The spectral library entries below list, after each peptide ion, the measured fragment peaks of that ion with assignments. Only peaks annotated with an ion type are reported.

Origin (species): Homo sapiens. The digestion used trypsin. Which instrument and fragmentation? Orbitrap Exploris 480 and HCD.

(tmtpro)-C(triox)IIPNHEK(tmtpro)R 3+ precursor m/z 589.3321
110.0711 17 imm(H)
175.1185 61 y1
304.2135 29 y2++
305.2136 71 whole tag
349.1607 11 internal PNH
428.7501 12 y4-NH3++
437.2635 30 y4++
456.2071 250 b1
478.2031 11 internal PNHE
485.7714 14 y5-NH3++
494.2850 32 y5++
533.8036 13 y6-H2O++
534.2977 79 y6-NH3++
541.2957 32 a2
542.8112 999 y6++
569.2913 58 b2
599.3529 157 y7++
607.4189 25 y2
655.8949 80 y8++
1084.6156 48 y6
ID confidence: 0.90

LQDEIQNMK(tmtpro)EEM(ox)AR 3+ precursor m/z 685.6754
175.1185 299 y1
225.1229 330 b2-NH3
242.1494 663 b2
246.1555 79 y2
305.2137 190 whole tag
329.1925 110 y3-CH4SO
340.1495 87 b3-NH3
357.1762 284 b3
358.1597 87 internal DEI
373.1346 173 internal QDE
393.1902 82 y3
458.2362 108 y4-CH4SO
469.1914 97 b4-NH3
486.2183 173 b4
510.2929 109 y6-CH4SO++
522.2322 88 y4
542.2922 174 y6++
575.8123 166 y7-CH4SO++
587.2776 105 y5-CH4SO
607.8115 133 y7++
632.8346 363 y8-CH4SO++
651.2755 108 y5
664.8332 280 y8++
696.8634 544 y9-CH4SO++
720.3521 132 y9-NH3++
728.8624 382 y9++
753.4055 439 y10-CH4SO++
785.4036 211 y10++
817.9268 298 y11-CH4SO++
849.9258 144 y11++
875.4391 999 y12-CH4SO++
907.4378 321 y12++
ID confidence: 0.99

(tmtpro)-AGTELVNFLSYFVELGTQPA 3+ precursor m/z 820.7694
120.0804 429 imm(F)
136.0753 167 imm(Y)
141.0655 52 internal GT-H2O
159.0760 27 internal GT
187.1072 999 y2
201.1228 26 internal LS
212.1021 23 internal TQ-H2O
214.1180 99 internal VN
219.1486 57 internal FV-CO
223.1070 31 internal SY-CO
229.1176 51 internal VE
230.1129 38 internal TQ
234.1230 94 internal NF-CO
247.1433 45 internal FV
251.1019 35 internal SY
262.1178 72 internal NF
269.1238 48 internal GTQ-H2O
283.1433 28 internal YF-CO
287.1340 25 internal GTQ
297.1549 52 y3-H2O
298.1389 31 y3-NH3
311.1381 41 internal YF
327.2017 23 internal LVN
376.1857 55 internal FVE
376.2504 45 b1
398.1698 60 internal SYF
400.2181 32 internal LGTQ
497.2381 27 internal SYFV
511.2513 24 internal FLSY
534.3190 59 b3
635.3666 25 a4
663.3614 672 b4
748.4500 51 a5
758.4357 33 b5-H2O
776.4449 852 b5
875.5129 471 b6
989.5558 412 b7
1108.6290 23 a8
1136.6241 130 b8
1249.7085 66 b9
1318.7301 95 b10-H2O
1336.7382 35 b10
ID confidence: 0.99